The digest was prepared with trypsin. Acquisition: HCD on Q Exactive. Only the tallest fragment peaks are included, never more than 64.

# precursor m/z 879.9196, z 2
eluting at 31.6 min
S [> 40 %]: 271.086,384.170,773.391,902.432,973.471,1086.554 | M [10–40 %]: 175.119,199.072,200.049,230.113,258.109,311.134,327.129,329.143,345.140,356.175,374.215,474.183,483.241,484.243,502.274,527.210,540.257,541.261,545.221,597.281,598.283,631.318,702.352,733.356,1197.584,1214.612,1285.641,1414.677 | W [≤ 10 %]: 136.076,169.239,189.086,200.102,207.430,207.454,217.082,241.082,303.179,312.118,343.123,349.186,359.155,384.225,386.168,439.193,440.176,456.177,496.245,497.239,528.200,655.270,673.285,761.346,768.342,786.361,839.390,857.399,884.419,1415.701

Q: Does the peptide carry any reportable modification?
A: No, none.

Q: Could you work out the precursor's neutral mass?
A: Neutral mass = 2 × (m/z − 1.00728) = 1757.825 Da.

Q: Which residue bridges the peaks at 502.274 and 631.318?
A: Gap of 129.044 observed, consistent with residue mass 129.043 for glutamate (E).

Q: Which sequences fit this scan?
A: DTQEAQLAEAAEQAQR (0.99)

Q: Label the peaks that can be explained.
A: y1 at 175.119 | y2 at 303.179 | y3 at 374.215 | y4 at 502.274 | y5 at 631.318 | y6 at 702.352 | y7 at 773.391 | y8 at 902.432 | y9 at 973.471 | y10 at 1086.554 | y11 at 1214.612 | y12 at 1285.641 | b2 at 217.082 | b3 at 345.140 | b4 at 474.183 | b5 at 545.221 | b6 at 673.285 | b7 at 786.361 | b8 at 857.399 | y8-H2O at 884.419 | y11-NH3 at 1197.584 | b2-H2O at 199.072 | b3-H2O at 327.129 | b4-H2O at 456.177 | b5-H2O at 527.210 | b6-H2O at 655.270 | b8-H2O at 839.390 | a2 at 189.086 | internal-AQ at 200.102 | internal-TQ at 230.113 | internal-QE at 258.109 | internal-QEA-H2O at 311.134 | internal-QEA at 329.143 | internal-TQE at 359.155 | internal-AQLA at 384.225

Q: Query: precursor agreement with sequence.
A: Error in ppm: +3.8 (calculated m/z 879.9163).

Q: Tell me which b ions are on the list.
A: b2, b3, b4, b5, b6, b7 and b8.

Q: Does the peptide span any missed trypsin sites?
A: It has none.